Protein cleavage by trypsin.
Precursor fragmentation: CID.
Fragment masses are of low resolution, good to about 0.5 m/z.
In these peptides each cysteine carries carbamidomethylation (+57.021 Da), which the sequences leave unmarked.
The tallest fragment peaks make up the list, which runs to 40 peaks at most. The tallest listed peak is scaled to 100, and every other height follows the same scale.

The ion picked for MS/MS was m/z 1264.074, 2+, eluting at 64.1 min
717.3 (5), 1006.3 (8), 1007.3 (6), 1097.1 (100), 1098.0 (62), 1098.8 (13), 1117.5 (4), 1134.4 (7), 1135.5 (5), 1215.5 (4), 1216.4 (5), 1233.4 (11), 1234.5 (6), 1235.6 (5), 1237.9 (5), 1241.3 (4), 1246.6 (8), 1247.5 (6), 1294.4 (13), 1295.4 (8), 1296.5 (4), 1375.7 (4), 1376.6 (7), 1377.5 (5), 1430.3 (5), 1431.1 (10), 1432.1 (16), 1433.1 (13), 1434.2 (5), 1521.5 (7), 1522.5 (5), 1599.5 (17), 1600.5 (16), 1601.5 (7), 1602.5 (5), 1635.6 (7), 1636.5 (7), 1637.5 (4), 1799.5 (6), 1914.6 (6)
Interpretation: SGLLTAADYNNLCQCENLDDIK
Estimated probability: 90%
Alternative assignments: none in contention
PTMs: only the fixed ones; Chemical formula: C104H167N29O40S2; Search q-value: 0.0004; Precursor neutral mass: 2526.133 Da
Ion assignments: [(1294.4, "y10"), (1233.4, "b12"), (1006.3, "y8 or b10"), (1295.4, "y10 M+1"), (1635.6, "y13"), (1134.4, "y9"), (1636.5, "y13 M+1"), (1376.6, "b13-NH3"), (1234.5, "b12 M+1"), (1216.4, "b12-NH3"), (717.3, "y6"), (1377.5, "b13-NH3 M+1"), (1215.5, "b12-H2O")]